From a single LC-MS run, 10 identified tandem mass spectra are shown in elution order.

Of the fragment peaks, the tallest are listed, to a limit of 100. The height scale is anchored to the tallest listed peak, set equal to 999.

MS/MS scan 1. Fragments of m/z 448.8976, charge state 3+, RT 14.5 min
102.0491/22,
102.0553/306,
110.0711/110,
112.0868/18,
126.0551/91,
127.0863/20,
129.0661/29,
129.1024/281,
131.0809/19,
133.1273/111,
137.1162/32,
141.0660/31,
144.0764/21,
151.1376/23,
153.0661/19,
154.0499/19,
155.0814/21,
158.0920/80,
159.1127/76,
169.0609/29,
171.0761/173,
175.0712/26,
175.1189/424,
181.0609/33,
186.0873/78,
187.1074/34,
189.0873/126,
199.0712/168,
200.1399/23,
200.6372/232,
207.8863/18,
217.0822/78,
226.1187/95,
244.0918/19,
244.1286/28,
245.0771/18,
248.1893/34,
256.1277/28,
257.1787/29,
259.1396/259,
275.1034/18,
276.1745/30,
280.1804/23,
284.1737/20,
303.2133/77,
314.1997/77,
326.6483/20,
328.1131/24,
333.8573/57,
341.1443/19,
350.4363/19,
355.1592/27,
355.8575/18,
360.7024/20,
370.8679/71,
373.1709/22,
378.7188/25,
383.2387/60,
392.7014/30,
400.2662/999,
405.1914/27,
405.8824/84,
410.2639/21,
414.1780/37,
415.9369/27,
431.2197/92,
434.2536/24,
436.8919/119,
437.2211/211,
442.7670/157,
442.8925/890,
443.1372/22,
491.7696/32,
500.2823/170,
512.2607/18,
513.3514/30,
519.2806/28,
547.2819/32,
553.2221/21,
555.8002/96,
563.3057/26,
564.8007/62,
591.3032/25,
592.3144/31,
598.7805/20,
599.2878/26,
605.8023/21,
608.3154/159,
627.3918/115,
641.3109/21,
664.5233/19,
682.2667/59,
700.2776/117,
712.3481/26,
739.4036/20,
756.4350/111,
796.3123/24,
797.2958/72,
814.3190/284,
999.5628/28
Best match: ESEDKENLPKR
ID confidence: 99%
Theoretical neutral mass: 1343.6681 Da; Cleavages seen: 10 of 10; Precursor neutral mass: 1343.671 Da
Peak assignments: y3 400.27; precursor-H2O+++ 442.89; y1 175.12; a1 102.06; b7-H2O 814.32; y3++ 200.64; y8++ 500.28; b2-H2O 199.07; y10++ 608.32; y7++ 442.77; a2 189.09; b6-H2O 700.28; y5 627.39; y6 756.44; y9-H2O++ 555.80; y10+++ 405.88; y1-NH3 158.09; b2 217.08; y2 303.21; y5++ 314.20; y9++ 564.80; y3-NH3 383.24; y8+++ 333.86; y8-NH3++ 491.77; y4 513.35; y4++ 257.18; y8 999.56; internal-DK 244.13; internal-EDK-H2O 355.16; y6++ 378.72; y7-NH3++ 434.25; b3-H2O 328.11; internal-EDK 373.17; b4-H2O 443.14; y6-NH3 739.40; internal-EN 244.09; internal-ED 245.08; R-NH3 immonium 112.09

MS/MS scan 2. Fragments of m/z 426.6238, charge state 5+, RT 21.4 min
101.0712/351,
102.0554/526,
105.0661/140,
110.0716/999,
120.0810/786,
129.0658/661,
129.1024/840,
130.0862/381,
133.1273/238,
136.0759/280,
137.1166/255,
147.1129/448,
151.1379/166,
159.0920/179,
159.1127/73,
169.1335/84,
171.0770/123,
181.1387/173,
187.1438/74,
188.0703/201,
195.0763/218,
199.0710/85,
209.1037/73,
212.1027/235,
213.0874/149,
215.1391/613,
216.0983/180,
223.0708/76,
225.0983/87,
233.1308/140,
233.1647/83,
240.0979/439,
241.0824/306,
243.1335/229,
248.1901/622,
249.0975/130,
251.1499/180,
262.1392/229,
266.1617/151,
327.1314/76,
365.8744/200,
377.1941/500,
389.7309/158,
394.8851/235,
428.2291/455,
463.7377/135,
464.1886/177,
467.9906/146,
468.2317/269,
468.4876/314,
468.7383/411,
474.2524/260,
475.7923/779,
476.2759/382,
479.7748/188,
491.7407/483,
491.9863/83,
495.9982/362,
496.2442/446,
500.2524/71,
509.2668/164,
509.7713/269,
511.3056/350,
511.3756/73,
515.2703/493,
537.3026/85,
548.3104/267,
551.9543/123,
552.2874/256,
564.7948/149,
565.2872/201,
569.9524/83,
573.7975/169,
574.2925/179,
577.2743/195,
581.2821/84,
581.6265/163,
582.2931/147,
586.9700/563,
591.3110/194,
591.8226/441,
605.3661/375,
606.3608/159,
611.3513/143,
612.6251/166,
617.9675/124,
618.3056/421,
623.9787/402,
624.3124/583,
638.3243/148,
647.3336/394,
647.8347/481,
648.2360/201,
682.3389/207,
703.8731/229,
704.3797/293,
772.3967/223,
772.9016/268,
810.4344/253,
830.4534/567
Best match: IEQSQHLFQAHKEKYDK
ID confidence: 99%
Theoretical neutral mass: 2128.0702 Da; Cleavages seen: 12 of 16; Precursor neutral mass: 2128.083 Da
Peak assignments: H immonium 110.07; y1-H2O 129.10; F immonium 120.08; a2 215.14; y14+++ 586.97; E immonium 102.06; y12+++ 515.27; y10++ isotope 647.83; y1 147.11; y10++ 647.33; y1-NH3 130.09; Q immonium 101.07; y11++ isotope 704.38; Y immonium 136.08; y8++ 509.77; y12++ isotope 772.90; y7++ 474.25; y6 810.43; y2 262.14; y11++ 703.87; b2 243.13; y12++ 772.40; y5 682.34; y9-NH3++ 565.29; y9++ 573.80; y9-H2O++ 564.79; y10-H2O++ 638.32

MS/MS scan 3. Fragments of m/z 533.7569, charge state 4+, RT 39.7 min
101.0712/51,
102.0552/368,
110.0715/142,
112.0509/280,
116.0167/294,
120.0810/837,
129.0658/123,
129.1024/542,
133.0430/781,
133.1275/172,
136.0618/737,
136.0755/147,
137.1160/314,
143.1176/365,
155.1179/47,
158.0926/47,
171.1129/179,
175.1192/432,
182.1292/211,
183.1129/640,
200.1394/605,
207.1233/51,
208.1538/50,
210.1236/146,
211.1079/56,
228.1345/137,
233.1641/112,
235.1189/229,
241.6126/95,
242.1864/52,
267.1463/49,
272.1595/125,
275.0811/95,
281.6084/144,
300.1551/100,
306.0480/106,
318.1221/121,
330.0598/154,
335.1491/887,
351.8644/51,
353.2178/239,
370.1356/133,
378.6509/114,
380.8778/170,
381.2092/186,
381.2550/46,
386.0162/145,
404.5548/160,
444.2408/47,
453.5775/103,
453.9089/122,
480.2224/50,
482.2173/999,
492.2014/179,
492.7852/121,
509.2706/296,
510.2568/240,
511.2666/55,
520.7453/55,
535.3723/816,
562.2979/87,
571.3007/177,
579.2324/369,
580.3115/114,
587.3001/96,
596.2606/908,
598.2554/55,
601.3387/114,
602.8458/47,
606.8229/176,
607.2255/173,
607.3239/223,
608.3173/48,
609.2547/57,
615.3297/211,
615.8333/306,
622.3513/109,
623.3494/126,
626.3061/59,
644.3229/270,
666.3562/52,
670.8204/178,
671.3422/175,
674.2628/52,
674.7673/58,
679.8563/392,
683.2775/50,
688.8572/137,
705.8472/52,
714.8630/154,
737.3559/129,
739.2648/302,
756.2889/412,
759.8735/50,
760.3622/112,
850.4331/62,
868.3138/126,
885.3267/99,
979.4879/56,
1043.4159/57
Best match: QVGLELKPHSSAEC[Carbamidomethyl]NFC[Carbamidomethyl]R
ID confidence: 90%
Theoretical neutral mass: 2130.9939 Da; Cleavages seen: 7 of 17; Precursor neutral mass: 2130.998 Da
Peak assignments: y3 482.22; y4 596.26; y2 335.15; F immonium 120.08; C(cam) immonium 133.04; a2 200.14; y1 175.12; y5 756.29; b13-H2O++ 679.86; y4-NH3 579.23; E immonium 102.06; internal-GL-CO 143.12; b12-NH3++ 615.83; y5-NH3 739.26; b5-H2O 509.27; b5-NH3 510.26; internal-PH 235.12; b12-H2O++ 615.33; b4-NH3 381.21; internal-GL 171.11; b2-H2O 210.12; H immonium 110.07; b2 228.13; b13++ 688.86; y5-NH3++ 370.14; y6-NH3 868.31; y2-NH3 318.12; b9-H2O++ 492.79; y5++ 378.65; b11-NH3++ 580.31; b14-NH3++ 760.36; b6-H2O 622.35; internal-GLE 300.16; y6 885.33; y3++ 241.61; internal-C[Carbamidomethyl]N 275.08; y11-NH3++ isotope 674.77; b2-NH3 211.11; y11-NH3++ 674.26; internal-LK 242.19; a1 101.07; internal-PH-CO 207.12; internal-PHSSA 480.22; b14-H2O++ 759.87; b3-H2O 267.15; y1-NH3 158.09

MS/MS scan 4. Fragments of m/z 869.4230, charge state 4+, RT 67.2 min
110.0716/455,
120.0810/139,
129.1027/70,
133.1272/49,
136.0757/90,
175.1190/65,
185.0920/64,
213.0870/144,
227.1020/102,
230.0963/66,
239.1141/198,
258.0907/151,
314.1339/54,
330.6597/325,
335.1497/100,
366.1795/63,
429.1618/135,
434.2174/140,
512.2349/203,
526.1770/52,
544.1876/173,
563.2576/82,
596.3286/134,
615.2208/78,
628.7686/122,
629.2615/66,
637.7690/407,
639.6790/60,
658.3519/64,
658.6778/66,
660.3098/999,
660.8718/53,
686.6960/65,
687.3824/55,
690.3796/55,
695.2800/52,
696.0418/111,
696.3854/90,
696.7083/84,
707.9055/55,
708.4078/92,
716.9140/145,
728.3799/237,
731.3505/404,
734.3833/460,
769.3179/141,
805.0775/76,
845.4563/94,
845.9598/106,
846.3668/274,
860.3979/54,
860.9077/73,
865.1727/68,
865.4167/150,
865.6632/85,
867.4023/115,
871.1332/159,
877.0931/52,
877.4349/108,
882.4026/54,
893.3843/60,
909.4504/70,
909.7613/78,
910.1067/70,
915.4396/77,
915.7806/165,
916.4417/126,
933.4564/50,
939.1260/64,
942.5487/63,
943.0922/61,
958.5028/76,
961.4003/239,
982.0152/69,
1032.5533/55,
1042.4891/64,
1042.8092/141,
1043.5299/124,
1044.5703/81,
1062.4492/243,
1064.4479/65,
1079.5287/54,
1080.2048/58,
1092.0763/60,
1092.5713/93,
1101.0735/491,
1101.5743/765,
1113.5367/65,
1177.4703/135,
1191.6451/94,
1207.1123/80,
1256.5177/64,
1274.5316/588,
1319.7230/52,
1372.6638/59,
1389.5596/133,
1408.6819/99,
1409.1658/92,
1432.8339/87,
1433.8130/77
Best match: HTAQLREELLKLPC[Carbamidomethyl]PEGLDPDTDDAPEVC[Carbamidomethyl]R
ID confidence: 99%
Theoretical neutral mass: 3473.6555 Da; Cleavages seen: 18 of 29; Precursor neutral mass: 3473.663 Da
Peak assignments: y5 660.31; b19++ isotope 1101.57; y11 1274.53; b19++ 1101.07; b19+++ 734.38; H immonium 110.07; y11++ 637.77; y6 731.35; y5++ 330.66; y7 846.37; y9 1062.45; y8 961.40; internal-PEGLD 512.23; b2 239.11; internal-PDTDD 544.19; b24+++ isotope 915.78; internal-PC[Carbamidomethyl] 258.09; precursor-NH3++++ isotope 865.42; b12++ 716.91; internal-DP 213.09; y3 434.22; internal-DPDT 429.16; y10 1177.47; b10++ 596.33; y12 1389.56; y11-H2O++ 628.77; b18+++ 696.04; b23+++ isotope 877.43; b14++ isotope 845.96; internal-PE 227.10; y2 335.15; b10 1191.65; b14++ 845.46; b19-NH3++ 1092.57; b12-NH3++ 708.41; b12 1432.83; precursor-NH3++++ 2nd isotope 865.66; y4 563.26; b21++ 1207.11; internal-PDTDDA 615.22; b24+++ 915.44; b16++ 958.50; b21+++ 805.08; precursor-NH3++++ 865.17; internal-PC[Carbamidomethyl]-CO 230.10; y11-NH3++ 629.26; y1 175.12; y11-H2O 1256.52; internal-DP-CO 185.09; b17+++ 658.35; b25+++ 939.13; y6++ 366.18; y16++ 893.38; b19-H2O++ 1092.08; b24++ 1372.66; b12-H2O++ 707.91; internal-PDT 314.13; y28+++ 1079.53; b23+++ 877.09; y12++ 695.28

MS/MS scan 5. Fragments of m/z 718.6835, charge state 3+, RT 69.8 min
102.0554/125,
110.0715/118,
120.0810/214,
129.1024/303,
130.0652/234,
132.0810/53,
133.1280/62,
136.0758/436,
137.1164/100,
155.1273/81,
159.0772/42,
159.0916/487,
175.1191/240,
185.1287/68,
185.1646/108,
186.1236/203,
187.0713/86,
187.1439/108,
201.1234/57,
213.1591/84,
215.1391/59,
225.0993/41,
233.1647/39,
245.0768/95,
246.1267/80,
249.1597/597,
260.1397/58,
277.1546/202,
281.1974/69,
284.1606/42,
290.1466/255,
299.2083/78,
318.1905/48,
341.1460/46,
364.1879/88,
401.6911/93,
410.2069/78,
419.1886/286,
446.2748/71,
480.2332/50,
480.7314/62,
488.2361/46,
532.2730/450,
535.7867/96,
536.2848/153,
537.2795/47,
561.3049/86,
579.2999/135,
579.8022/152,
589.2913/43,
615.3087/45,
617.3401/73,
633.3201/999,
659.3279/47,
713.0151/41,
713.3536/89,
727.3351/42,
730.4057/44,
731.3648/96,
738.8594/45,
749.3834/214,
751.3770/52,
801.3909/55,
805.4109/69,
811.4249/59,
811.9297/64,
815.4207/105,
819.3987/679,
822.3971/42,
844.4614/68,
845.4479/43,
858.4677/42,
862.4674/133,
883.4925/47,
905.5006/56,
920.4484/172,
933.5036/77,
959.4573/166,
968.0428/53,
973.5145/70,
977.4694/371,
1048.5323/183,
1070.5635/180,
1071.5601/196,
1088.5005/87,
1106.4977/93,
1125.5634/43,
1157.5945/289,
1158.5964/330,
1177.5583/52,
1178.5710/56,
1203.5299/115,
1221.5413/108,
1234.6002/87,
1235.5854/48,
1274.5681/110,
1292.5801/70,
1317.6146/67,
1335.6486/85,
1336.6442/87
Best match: GKLFDSTIADEGTWTLEDR
ID confidence: 99%
Theoretical neutral mass: 2153.0277 Da; Cleavages seen: 16 of 18; Precursor neutral mass: 2153.029 Da
Peak assignments: y5 633.32; y6 819.40; W immonium 159.09; y4 532.27; y8 977.47; y3 419.19; y2 290.15; y1 175.12; b7 749.38; F immonium 120.08; b2 186.12; b10 1048.53; y7 920.45; y8-H2O 959.46; b8 862.47; E immonium 102.06; y10-H2O 1203.53; y11-H2O 1274.57; y10 1221.54; internal-TI-CO 187.14; internal-DE 245.08; y6-NH3++ 401.69; precursor-NH3+++ isotope 713.35; y9-H2O 1088.50; b12 1234.60; b13 isotope 1336.64; internal-AD 187.07; b5 561.30; b13 1335.65; y6++ 410.21; b3 299.21; b9 933.50; b4 446.27; y11 1292.58; b3-H2O 281.20; internal-IA 185.13; b8-H2O 844.46; internal-TI 215.14; y6-H2O 801.39; y8-H2O++ 480.23; y5-H2O 615.31; b11++ 589.29; b8-NH3 845.45; internal-GT 159.08; precursor-NH3+++ 713.02

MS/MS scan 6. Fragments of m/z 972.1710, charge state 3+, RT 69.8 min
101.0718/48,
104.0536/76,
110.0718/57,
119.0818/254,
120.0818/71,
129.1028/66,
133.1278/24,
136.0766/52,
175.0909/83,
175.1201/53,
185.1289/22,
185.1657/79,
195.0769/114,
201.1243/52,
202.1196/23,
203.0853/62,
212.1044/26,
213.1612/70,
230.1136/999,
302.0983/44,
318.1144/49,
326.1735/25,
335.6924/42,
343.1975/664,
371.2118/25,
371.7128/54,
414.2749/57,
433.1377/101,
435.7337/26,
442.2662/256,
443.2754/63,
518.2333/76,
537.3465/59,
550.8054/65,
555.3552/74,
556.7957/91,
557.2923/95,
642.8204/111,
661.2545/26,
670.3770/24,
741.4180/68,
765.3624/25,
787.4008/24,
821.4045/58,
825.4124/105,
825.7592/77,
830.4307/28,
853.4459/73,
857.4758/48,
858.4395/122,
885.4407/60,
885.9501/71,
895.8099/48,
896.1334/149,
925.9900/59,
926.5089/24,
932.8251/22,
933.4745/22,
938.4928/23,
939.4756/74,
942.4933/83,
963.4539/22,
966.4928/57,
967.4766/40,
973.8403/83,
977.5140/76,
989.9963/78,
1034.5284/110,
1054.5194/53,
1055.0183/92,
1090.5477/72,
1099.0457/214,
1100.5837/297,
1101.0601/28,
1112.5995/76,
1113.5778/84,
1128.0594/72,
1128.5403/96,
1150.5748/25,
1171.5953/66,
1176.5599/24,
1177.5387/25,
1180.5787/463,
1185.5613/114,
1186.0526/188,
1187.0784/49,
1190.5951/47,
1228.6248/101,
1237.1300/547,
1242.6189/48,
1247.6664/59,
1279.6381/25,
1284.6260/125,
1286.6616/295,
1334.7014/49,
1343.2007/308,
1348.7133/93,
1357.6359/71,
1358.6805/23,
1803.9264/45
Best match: TQLVLYENALKLEDGDIEEAPGAGGRR
ID confidence: 99%
Theoretical neutral mass: 2913.4832 Da; Cleavages seen: 17 of 26; Precursor neutral mass: 2913.491 Da
Peak assignments: b2 230.11; b3 343.20; y23++ 1237.13; y22++ 1180.58; y25++ 1343.20; y24++ 1286.66; b4 442.27; y21++ 1099.05; y13 1284.63; y13++ 642.82; y20++ 1034.53; y23-NH3++ 1228.62; y11++ isotope 557.29; y11++ 556.80; internal-LV-CO 185.17; y11 1112.60; y19++ 977.51; b5 555.36; y21-NH3++ 1090.55; y17++ isotope 885.95; internal-LV 213.16; y8 741.42; b21++ 1171.60; y17++ 885.44; b5-H2O 537.35; y16++ 821.40; a4 414.27; precursor-NH3+++ 966.49; y1 175.12; Y immonium 136.08; y25-NH3++ 1334.70; Q immonium 101.07; internal-EDG 302.10; y7++ 335.69; b7-NH3 830.43; y9++ 435.73; b2-H2O 212.10; y8++ 371.21; b3-NH3 326.17; y7 670.38; a2 202.12; y26+++ 938.49; internal-AL 185.13; y18-NH3++ 933.47

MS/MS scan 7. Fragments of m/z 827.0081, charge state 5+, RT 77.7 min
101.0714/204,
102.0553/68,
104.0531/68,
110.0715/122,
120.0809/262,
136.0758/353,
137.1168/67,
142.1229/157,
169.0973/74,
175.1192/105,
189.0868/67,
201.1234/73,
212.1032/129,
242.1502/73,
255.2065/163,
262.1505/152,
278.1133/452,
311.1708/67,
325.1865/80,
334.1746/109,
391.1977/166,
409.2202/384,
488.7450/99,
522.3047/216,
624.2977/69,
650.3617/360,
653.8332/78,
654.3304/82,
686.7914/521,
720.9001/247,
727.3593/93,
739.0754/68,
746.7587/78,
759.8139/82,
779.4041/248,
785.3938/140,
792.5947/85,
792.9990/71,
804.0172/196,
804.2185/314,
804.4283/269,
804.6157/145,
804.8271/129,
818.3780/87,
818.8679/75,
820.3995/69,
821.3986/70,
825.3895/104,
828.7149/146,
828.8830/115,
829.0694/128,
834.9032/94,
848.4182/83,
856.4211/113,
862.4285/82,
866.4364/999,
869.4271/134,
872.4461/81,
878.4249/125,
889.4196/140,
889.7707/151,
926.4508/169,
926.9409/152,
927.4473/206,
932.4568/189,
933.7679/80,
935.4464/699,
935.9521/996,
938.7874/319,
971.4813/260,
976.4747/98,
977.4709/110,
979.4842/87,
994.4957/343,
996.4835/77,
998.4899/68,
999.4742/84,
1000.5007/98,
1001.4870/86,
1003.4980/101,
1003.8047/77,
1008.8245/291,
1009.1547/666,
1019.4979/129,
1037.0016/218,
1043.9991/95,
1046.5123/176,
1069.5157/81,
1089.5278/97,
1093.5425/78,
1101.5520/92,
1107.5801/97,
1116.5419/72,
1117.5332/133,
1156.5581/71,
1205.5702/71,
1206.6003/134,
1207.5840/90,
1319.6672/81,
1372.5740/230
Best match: ISQGPKEPQGFHFTNSNPAVSAFHSFPNLQSEQLFSR
ID confidence: 90%
Theoretical neutral mass: 4130.0035 Da; Cleavages seen: 16 of 36; Precursor neutral mass: 4130.004 Da
Peak assignments: y7 866.44; b17++ isotope 935.95; b17++ 935.45; b28+++ isotope 1009.15; y3 409.22; y5 650.36; y8 994.50; b28+++ 1008.82; F immonium 120.08; y6 779.40; y4 522.30; b17-NH3++ isotope 927.45; Q immonium 101.07; b29+++ 1046.51; b17-H2O++ 926.45; b17-NH3++ 926.94; y2 262.15; b16-H2O++ 869.43; b19++ 1019.50; b16++ 878.42; H immonium 110.07; y8-NH3 977.47; y1 175.12; y8-H2O++ 488.75; y8-H2O 976.47; y9 1107.58; b15++ 834.90; b13++ 727.36; y7-H2O 848.42; b12++ isotope 654.33; internal-PNL 325.19; b12++ 653.83; b2 201.12; E immonium 102.06; b3-H2O 311.17

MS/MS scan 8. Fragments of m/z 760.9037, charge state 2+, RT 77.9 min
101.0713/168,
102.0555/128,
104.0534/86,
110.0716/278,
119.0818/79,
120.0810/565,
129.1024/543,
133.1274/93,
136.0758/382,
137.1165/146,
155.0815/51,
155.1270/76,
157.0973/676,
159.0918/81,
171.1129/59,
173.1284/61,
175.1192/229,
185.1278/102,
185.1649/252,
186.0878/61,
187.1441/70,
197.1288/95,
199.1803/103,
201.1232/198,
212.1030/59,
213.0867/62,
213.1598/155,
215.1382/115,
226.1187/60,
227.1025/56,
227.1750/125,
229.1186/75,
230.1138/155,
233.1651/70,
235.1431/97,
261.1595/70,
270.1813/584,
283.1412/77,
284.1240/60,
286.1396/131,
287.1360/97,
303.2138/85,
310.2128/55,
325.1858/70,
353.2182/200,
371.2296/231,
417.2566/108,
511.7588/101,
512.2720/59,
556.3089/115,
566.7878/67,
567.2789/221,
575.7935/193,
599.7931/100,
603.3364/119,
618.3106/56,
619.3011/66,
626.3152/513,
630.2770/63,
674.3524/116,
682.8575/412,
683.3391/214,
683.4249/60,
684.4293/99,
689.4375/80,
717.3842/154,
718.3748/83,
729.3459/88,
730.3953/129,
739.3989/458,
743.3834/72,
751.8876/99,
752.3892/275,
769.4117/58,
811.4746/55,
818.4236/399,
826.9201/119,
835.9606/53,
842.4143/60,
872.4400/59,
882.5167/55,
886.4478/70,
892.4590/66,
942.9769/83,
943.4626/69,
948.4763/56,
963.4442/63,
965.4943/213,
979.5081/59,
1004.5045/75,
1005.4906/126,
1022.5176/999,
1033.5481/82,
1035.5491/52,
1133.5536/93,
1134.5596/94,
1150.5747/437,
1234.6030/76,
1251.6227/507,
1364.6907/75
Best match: [Carbamyl]-LLTQGFTNWNKR
ID confidence: 99%
Theoretical neutral mass: 1519.7896 Da; Cleavages seen: 11 of 11; Precursor neutral mass: 1519.793 Da
Peak assignments: y8 1022.52; b1 157.10; b2 270.18; F immonium 120.08; a1 129.10; y10++ 626.32; y10 1251.62; y9 1150.57; y11++ 682.86; y6 818.42; precursor-NH3++ 752.39; b3 371.23; y1 175.12; y9-NH3++ 567.28; y7 965.49; b3-H2O 353.22; y9++ 575.79; Q immonium 101.07; internal-TQ 230.11; y5 717.38; y8-NH3 1005.49; y4 603.34; b5 556.31; internal-LT 215.14; y3 417.26; y8++ 511.76; internal-TQG 287.14; internal-LT-H2O 197.13; y9-NH3 isotope 1134.56; y9-NH3 1133.55; y2 303.21; W immonium 159.09; y10-NH3 1234.60; y8-H2O 1004.50; internal-LT-CO 187.14; y9-H2O++ 566.79; internal-QG 186.09; internal-TQ-H2O 212.10; y7-NH3 948.48

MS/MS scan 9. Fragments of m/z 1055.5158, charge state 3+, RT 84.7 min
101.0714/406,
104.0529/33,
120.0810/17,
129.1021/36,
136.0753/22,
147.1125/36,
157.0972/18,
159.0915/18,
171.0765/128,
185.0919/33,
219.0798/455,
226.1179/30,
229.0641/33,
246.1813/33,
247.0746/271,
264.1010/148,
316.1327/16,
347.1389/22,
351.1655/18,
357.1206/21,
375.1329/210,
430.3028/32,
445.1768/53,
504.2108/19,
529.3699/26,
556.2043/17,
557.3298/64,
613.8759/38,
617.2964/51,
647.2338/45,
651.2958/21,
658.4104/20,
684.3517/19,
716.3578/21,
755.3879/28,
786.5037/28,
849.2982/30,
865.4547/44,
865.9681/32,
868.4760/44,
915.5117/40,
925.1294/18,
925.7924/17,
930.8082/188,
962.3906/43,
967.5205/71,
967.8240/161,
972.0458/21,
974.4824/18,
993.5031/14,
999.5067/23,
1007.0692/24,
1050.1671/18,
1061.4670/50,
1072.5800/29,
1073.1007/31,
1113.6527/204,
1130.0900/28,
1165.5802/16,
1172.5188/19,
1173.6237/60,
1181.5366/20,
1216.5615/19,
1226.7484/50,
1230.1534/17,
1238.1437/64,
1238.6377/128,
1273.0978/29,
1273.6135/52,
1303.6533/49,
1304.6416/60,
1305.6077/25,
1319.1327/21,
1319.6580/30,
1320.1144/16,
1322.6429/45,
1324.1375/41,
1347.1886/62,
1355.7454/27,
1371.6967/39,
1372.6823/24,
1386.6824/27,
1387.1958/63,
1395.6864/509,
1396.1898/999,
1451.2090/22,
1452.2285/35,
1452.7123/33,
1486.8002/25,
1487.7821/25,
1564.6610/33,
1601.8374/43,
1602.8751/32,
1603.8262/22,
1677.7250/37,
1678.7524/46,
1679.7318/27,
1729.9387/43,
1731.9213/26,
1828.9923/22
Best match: DMQPSMESDMALVKDMELPTEKEVALVK
ID confidence: 99%
Theoretical neutral mass: 3163.5161 Da; Cleavages seen: 21 of 27; Precursor neutral mass: 3163.526 Da
Peak assignments: y25++ isotope 1396.19; y25++ 1395.69; a2 219.08; Q immonium 101.07; b2 247.07; b3 375.13; y10 1113.65; y25+++ 930.81; y22++ isotope 1238.64; y10++ 557.33; y22++ 1238.14; y25-NH3++ 1387.20; y24++ 1347.19; y21++ 1173.62; internal-PSME 445.18; y11 1226.75; y23++ 1303.65; internal-PSMESD 647.23; y15 1729.94; y14 1601.84; y11++ 613.88; y1-H2O 129.10; y1 147.11; M immonium 104.05; b2-H2O 229.06; y2 246.18; internal-PS 185.09; y4 430.30; internal-QP 226.12; y19++ 1072.58; y7 786.50; y20++ 1130.09; y25-H2O++ 1386.68; y5 529.37; y13 1486.80; y18++ 1007.07; y26-NH3++ 1451.21; y16 1828.99; a3 347.14; b3-H2O 357.12; y6 658.41; internal-KDME 504.21; internal-PTEKEV 684.35; internal-PS-CO 157.10; internal-PSM 316.13

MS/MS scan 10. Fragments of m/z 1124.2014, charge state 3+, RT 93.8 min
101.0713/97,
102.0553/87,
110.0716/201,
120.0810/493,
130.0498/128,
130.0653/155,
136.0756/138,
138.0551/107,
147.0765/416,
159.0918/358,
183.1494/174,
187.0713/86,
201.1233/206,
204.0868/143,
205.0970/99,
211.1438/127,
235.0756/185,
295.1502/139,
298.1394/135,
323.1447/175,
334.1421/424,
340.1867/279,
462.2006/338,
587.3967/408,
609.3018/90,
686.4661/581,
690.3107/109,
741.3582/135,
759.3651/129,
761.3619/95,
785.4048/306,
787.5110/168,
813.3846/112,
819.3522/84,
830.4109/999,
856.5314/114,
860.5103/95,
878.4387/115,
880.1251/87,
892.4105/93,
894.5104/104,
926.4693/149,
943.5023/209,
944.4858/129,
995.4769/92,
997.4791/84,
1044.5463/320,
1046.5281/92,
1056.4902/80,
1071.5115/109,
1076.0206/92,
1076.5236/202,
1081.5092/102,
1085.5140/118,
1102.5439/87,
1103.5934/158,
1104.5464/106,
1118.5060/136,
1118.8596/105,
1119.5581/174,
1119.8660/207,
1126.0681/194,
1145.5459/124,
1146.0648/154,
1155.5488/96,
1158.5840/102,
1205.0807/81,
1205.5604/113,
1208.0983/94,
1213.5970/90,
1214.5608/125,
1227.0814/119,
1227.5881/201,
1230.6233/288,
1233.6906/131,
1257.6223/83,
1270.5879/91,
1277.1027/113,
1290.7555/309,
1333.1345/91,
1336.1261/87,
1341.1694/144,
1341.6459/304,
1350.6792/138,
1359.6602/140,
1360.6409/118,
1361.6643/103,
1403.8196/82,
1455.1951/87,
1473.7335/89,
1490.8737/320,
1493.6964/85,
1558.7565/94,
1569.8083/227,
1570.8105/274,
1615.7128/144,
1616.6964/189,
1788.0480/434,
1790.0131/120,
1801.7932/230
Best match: FGEENIEVYHSYFWPLEWTIPSRDNNK
ID confidence: 99%
Theoretical neutral mass: 3369.5731 Da; Cleavages seen: 13 of 26; Precursor neutral mass: 3369.582 Da
Peak assignments: y7 830.41; F immonium 120.08; b3 334.14; W immonium 159.09; y9 1044.55; y13++ 785.40; y11-H2O 1341.65; y10 1230.62; internal-PLE 340.19; y13 isotope 1570.81; b14 1801.79; y13 1569.81; y8 943.50; y19++ isotope 1227.59; H immonium 110.07; y8-NH3 926.47; b13 1615.71; y11 1359.66; Y immonium 136.08; precursor-NH3+++ 1118.51; b19++ 1214.56; y18++ 1145.55; y19++ 1227.08; y14++ 878.44; b19-H2O++ 1205.56; y7-NH3 813.38; b6 690.31; b2 205.10; y10-NH3 1213.60; E immonium 102.06; b7 819.35; b16-H2O++ 997.48

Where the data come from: The sample was obtained from Homo sapiens. Sample conditions: extract: whole proteome; method: triplex SILAC (light/medium/heavy), basic reversed-phase fractionation, Q Exactive; silac mix: light DMSO, medium lenalidomide 1 uM, heavy lenalidomide 10 uM; fraction: 03. Proteolysis: trypsin. Fragmented by HCD.